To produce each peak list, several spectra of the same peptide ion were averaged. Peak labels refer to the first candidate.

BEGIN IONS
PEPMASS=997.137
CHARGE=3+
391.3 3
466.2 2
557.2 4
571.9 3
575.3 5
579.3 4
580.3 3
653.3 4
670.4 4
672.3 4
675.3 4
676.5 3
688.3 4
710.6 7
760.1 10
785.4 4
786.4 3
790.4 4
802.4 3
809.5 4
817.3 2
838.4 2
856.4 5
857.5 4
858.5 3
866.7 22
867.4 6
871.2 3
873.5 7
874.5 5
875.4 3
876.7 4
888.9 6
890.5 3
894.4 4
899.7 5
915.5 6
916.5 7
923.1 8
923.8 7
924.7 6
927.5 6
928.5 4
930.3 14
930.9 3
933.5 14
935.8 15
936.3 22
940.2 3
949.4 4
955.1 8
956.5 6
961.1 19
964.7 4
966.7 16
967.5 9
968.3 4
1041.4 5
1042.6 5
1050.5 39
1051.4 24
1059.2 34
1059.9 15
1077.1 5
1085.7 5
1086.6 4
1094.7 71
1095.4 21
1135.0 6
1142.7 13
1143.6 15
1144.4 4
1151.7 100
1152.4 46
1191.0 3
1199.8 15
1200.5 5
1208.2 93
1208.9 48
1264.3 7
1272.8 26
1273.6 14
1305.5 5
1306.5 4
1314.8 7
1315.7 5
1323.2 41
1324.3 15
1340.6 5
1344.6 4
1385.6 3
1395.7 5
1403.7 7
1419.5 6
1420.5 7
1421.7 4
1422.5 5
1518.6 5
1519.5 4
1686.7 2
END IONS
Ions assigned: 557.2 = b5-H2O, 575.3 = b5, 670.4 = b6-H2O, 675.3 = y6, 688.3 = b6, 760.1 = y13^2, 790.4 = y7, 802.4 = b7, 809.5 = y14^2, 856.4 = b8-NH3, 866.7 = y15^2, 873.5 = b8, 874.5 = b8 13C, 923.1 = y16^2, 927.5 = y8, 935.8 = y25^3, 966.7 = y17^2, 1059.2 = y19^2, 1094.7 = y20^2, 1142.7 = y10 or y21-H2O^2, 1151.7 = y21^2, 1208.2 = y22^2, 1272.8 = y23^2, 1305.5 = y11, 1306.5 = y11 13C, 1323.2 = y24^2, 1419.5 = y12, 1420.5 = y12 13C, 1518.6 = y13, 1519.5 = y13 13C
Best hit: ALC(+57.02)TELNAQGSINVVNYSQHDEQDGVK
Confidence: very high
Modifications: carbamidomethylation on C3
Elemental formula: C124H197N37O47S
Calculated mass: 2988.3883 Da
Explained intensity: 48%
Protein's organism: Escherichia coli

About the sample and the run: The sample is from Escherichia coli. For these spectra the fragmentation method was CID. Fragment m/z values are accurate only to about 0.5.